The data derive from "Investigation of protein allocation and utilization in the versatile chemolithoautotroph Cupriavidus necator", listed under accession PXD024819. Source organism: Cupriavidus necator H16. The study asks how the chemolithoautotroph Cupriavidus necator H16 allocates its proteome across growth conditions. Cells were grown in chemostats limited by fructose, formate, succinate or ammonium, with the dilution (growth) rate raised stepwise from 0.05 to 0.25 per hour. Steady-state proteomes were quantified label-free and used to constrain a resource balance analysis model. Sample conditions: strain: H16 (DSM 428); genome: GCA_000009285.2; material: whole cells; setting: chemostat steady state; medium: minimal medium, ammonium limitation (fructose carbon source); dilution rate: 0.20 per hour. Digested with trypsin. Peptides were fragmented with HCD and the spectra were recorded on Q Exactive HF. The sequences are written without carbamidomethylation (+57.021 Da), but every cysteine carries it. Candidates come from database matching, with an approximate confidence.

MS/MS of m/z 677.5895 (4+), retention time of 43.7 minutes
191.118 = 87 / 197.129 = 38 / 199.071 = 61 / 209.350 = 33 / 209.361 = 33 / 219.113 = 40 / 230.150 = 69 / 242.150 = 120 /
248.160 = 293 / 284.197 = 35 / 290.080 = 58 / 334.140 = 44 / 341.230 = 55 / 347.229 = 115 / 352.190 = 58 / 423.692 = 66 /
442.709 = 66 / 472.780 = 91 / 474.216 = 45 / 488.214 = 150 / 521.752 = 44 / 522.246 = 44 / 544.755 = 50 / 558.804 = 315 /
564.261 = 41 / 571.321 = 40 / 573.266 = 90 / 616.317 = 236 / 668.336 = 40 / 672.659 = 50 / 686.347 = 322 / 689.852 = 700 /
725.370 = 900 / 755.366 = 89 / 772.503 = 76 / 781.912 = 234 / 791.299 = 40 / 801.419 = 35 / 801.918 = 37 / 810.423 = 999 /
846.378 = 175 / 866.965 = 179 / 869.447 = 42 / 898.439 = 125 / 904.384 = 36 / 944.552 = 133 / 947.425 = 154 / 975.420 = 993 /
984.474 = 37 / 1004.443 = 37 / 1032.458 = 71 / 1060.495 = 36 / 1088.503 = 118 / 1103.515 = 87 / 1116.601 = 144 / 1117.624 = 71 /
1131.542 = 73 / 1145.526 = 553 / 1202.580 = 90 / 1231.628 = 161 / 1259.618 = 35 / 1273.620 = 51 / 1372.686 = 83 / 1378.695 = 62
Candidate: ALRETDCELGLAFDGDGDRLGVVTK - very high
Mods: only the fixed ones | Elemental formula: C114H187N33O41S | Calculated monoisotopic mass: 2706.3283 Da | Precursor error: +0.2 ppm | Explained intensity: 85% | Cleavages seen: 15 of 24 | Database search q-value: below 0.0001 | Organism: Cupriavidus necator | Measured neutral mass: 2706.329 Da | Order taken from the database: A1-R3, E4-T5, G15-D16, G17-D18, R19-V22, T24-K25
Identified fragments:
191.118 = 87 "int(AF-CO)" / 197.129 = 38 "?" / 199.071 = 61 "?" / 209.350 = 33 "?" / 209.361 = 33 "?" / 219.113 = 40 "int(AF)" / 230.150 = 69 "y2-H2O" / 242.150 = 120 "int(GLA)" /
248.160 = 293 "y2" / 284.197 = 35 "int(LGL)" / 290.080 = 58 "int(CE)" / 334.140 = 44 "int(AFD)" / 341.230 = 55 "b3" / 347.229 = 115 "y3" / 352.190 = 58 "?" / 423.692 = 66 "b7 2+" /
442.709 = 66 "?" / 472.780 = 91 "y9 2+" / 474.216 = 45 "?" / 488.214 = 150 "b8 2+" / 521.752 = 44 "?" / 522.246 = 44 "?" / 544.755 = 50 "b9 2+" / 558.804 = 315 "y11 2+" /
564.261 = 41 "b10-H2O 2+" / 571.321 = 40 "b5" / 573.266 = 90 "b10 2+" / 616.317 = 236 "y12 2+" / 668.336 = 40 "b6-H2O" / 672.659 = 50 "?" / 686.347 = 322 "b6" / 689.852 = 700 "y13 2+" /
725.370 = 900 "y14 2+" / 755.366 = 89 "?" / 772.503 = 76 "y7" / 781.912 = 234 "y15 2+" / 791.299 = 40 "?" / 801.419 = 35 "y16-H2O 2+" / 801.918 = 37 "y16-H2O 2+ isotope" / 810.423 = 999 "y16 2+" /
846.378 = 175 "b7" / 866.965 = 179 "y17 2+" / 869.447 = 42 "?" / 898.439 = 125 "?" / 904.384 = 36 "?" / 944.552 = 133 "y9" / 947.425 = 154 "a8" / 975.420 = 993 "b8" /
984.474 = 37 "?" / 1004.443 = 37 "?" / 1032.458 = 71 "?" / 1060.495 = 36 "y20-NH3 2+" / 1088.503 = 118 "b9" / 1103.515 = 87 "?" / 1116.601 = 144 "y11" / 1117.624 = 71 "?" /
1131.542 = 73 "?" / 1145.526 = 553 "b10" / 1202.580 = 90 "?" / 1231.628 = 161 "y12" / 1259.618 = 35 "?" / 1273.620 = 51 "?" / 1372.686 = 83 "?" / 1378.695 = 62 "y13"